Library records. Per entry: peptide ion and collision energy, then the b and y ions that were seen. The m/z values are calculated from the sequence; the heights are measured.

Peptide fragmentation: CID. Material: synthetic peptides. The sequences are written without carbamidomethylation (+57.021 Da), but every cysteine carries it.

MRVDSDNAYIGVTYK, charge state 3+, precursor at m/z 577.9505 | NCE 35
206.116 1 y3^2+
251.626 1 b4^2+
284.160 1 y5^2+
288.149 2 b2
295.142 1 b5^2+
310.176 3 y2
340.703 13 y6^2+
352.655 1 b6^2+
387.217 1 b3
409.677 11 b7^2+
411.224 12 y3
422.234 43 y7^2+
445.195 59 b8^2+
457.753 6 y8^2+
502.244 5 b4
510.292 13 y4
514.774 6 y9^2+
526.727 54 b9^2+
567.314 100 y5
572.288 1 y10^2+
583.269 1 b10^2+
589.276 2 b5
611.780 5 b11^2+
661.314 12 b12^2+
673.317 1 y12^2+
680.398 85 y6
704.303 7 b6
711.838 7 b13^2+
722.851 1 y13^2+
793.369 3 b14^2+
818.346 8 b7
843.461 49 y7
889.383 29 b8
914.498 5 y8
1028.541 1 y9
1052.447 14 b9
1165.531 1 b10
1222.552 1 b11

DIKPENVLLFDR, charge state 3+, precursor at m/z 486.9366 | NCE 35
175.119 1 y1
179.110 1 b3^2+
219.111 1 y3^2+
229.118 4 b2
275.653 13 y4^2+
290.146 6 y2
292.158 1 b5^2+
332.195 30 y5^2+
349.179 3 b6^2+
357.213 8 b3
381.729 3 y6^2+
398.714 50 b7^2+
437.214 85 y3
455.256 69 b8^2+
503.272 6 y8^2+
511.798 40 b9^2+
550.298 100 y4
583.309 1 b5
585.332 5 b10^2+
615.846 14 y10^2+
642.845 1 b11^2+
663.382 37 y5
697.352 19 b6
762.451 1 y6
796.420 50 b7
876.494 1 y7
909.504 17 b8
1022.588 1 b9

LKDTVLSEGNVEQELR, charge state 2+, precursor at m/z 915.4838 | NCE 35
288.203 4 y2
357.213 7 b3
417.246 4 y3
443.748 1 b8^2+
458.261 3 b4
472.258 3 b9^2+
529.280 2 b10^2+
537.265 1 y9^2+
545.304 12 y4
557.329 18 b5
637.323 1 y11^2+
643.335 2 b12^2+
670.413 26 b6
674.347 27 y5
686.857 1 y12^2+
707.365 1 b13^2+
737.381 2 y13^2+
757.445 12 b7
773.415 11 y6
794.894 1 y14^2+
828.428 1 b15^2+
858.942 13 y15^2+
886.488 24 b8
887.458 22 y7
943.509 6 b9
944.480 60 y8
1057.552 5 b10
1073.522 40 y9
1156.621 15 b11
1160.554 100 y10
1273.638 82 y11
1285.663 13 b12
1372.707 14 y12
1413.722 6 b13
1473.754 13 y13
1542.765 8 b14
1588.781 17 y14
1655.849 7 b15

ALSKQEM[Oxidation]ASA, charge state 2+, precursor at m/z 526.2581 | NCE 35
177.087 10 y2
185.128 9 b2
248.124 6 y3
272.160 3 b3
329.182 1 b6^2+
390.681 1 y7^2+
395.159 8 y4
400.255 2 b4
402.700 3 b7^2+
434.197 6 y8^2+
438.218 18 b8^2+
481.734 100 b9^2+
490.740 9 y9^2+
652.261 4 y6
657.357 9 b6
780.356 5 y7
804.392 16 b7
867.388 31 y8
875.429 23 b8
962.461 1 b9

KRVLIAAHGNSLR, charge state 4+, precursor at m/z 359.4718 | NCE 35
143.105 1 b2^2+
166.457 1 b4^3+
175.119 2 y1
188.121 1 y3^2+
192.640 1 b3^2+
228.458 1 y6^3+
245.143 1 y4^2+
249.182 1 b4^2+
251.510 1 b7^3+
252.137 1 y7^3+
273.653 1 y5^2+
275.816 3 y8^3+
285.203 1 b2
288.203 4 y2
297.196 15 b8^3+
305.724 3 b5^2+
313.510 7 y9^3+
316.203 2 b9^3+
341.242 1 b6^2+
342.183 24 y6^2+
351.205 19 y10^3+
354.217 1 b10^3+
375.235 5 y3
376.761 2 b7^2+
377.701 15 y7^2+
383.228 1 b11^3+
384.228 1 y11^3+
384.272 1 b3
413.220 100 y8^2+
420.923 1 b12^3+
473.801 1 b9^2+
489.278 4 y4
497.356 1 b4
526.304 1 y10^2+
546.299 17 y5
574.338 1 b11^2+
575.838 2 y11^2+
610.440 1 b5
630.880 1 b12^2+
681.477 1 b6
683.358 1 y6
752.514 1 b7
754.395 1 y7
825.433 1 y8
938.517 1 y9

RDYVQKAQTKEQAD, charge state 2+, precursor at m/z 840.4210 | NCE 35
272.135 5 b2
435.199 6 b3
462.183 1 y4
509.762 1 y9^2+
534.267 15 b4
545.786 3 b9^2+
573.791 1 y10^2+
590.278 6 y5
609.833 12 b10^2+
623.325 6 y11^2+
662.326 26 b5
674.354 26 b11^2+
691.326 15 y6
704.857 4 y12^2+
738.384 72 b12^2+
762.370 1 y13^2+
773.902 100 b13^2+
790.421 41 b6
819.384 12 y7
861.458 21 b7
890.421 16 y8
989.516 20 b8
1018.516 9 y9
1090.564 8 b9
1146.575 2 y10
1218.659 25 b10
1245.643 2 y11
1347.702 11 b11
1408.707 7 y12
1523.734 1 y13

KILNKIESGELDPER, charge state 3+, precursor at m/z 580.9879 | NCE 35
175.119 5 y1
201.111 2 y3^2+
235.160 1 b4^2+
242.186 2 b2
258.624 1 y4^2+
299.208 1 b5^2+
304.162 1 y2
315.166 1 y5^2+
355.270 5 b3
355.750 5 b6^2+
401.214 100 y3
408.198 1 y7^2+
420.271 5 b7^2+
451.714 6 y8^2+
463.787 3 b8^2+
469.313 6 b4
492.298 3 b9^2+
516.236 20 y9^2+
516.241 20 y4
556.819 8 b10^2+
572.778 6 y10^2+
597.408 6 b5
613.361 9 b11^2+
629.325 21 y5
670.875 64 b12^2+
693.847 9 y12^2+
710.492 5 b6
719.401 1 b13^2+
750.389 67 y13^2+
758.368 8 y6
783.922 4 b14^2+
806.931 86 y14^2+
815.389 12 y7
839.535 4 b7
902.421 15 y8
926.567 1 b8
983.588 1 b9
1031.464 9 y9
1112.631 1 b10
1144.548 4 y10
1225.715 1 b11
1272.643 1 y11
1340.742 1 b12
1386.686 1 y12

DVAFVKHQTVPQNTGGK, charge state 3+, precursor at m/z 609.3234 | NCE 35
204.134 1 y2
215.103 8 b2
261.156 1 y3
286.140 8 b3
351.182 20 y7^2+
362.203 1 y4
399.219 1 b7^2+
400.717 1 y8^2+
433.208 6 b4
451.241 1 y9^2+
463.248 4 b8^2+
476.246 2 y5
513.772 4 b9^2+
515.270 3 y10^2+
532.277 15 b5
563.306 18 b10^2+
583.799 3 y11^2+
611.833 1 b11^2+
647.847 10 y12^2+
660.372 1 b6
697.381 13 y13^2+
701.358 100 y7
770.915 38 y14^2+
783.407 1 b14^2+
797.430 14 b7
800.426 8 y8
806.434 85 y15^2+
840.429 7 b16^2+
901.474 6 y9
925.489 1 b8
1026.537 1 b9
1029.532 1 y10
1125.605 5 b10
1166.591 1 y11
1222.658 1 b11
1294.686 1 y12

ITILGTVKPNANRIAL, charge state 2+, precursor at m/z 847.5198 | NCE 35
316.223 1 y3
328.223 2 b3
441.307 2 b4
462.300 1 b9^2+
472.324 2 y4
498.801 2 y9^2+
519.321 1 b10^2+
548.335 1 y10^2+
586.367 4 y5
598.859 2 y11^2+
599.376 3 b6
627.370 10 y12^2+
657.404 2 y6
683.912 18 y13^2+
689.912 10 b13^2+
698.445 5 b7
740.454 17 y14^2+
746.454 9 b14^2+
771.447 2 y7
781.972 17 b15^2+
790.978 21 y15^2+
826.540 1 b8
868.500 100 y8
923.592 1 b9
996.595 52 y9
1037.635 1 b10
1095.663 17 y10
1108.672 2 b11
1196.711 9 y11
1222.715 1 b12
1253.732 28 y12
1366.817 5 y13
1479.901 1 y14
1562.938 1 b15
1580.948 1 y15

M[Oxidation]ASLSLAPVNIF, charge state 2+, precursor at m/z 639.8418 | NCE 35
219.080 1 b2
279.170 4 y2
306.112 1 b3
393.213 5 y3
419.196 2 b4
492.282 5 y4
506.228 4 b5
589.334 100 y5
619.312 22 b6
660.372 28 y6
690.349 80 b7
773.456 2 y7
787.402 1 b8
860.488 3 y8
886.470 16 b9
973.572 1 y9
1000.513 12 b10
1113.597 8 b11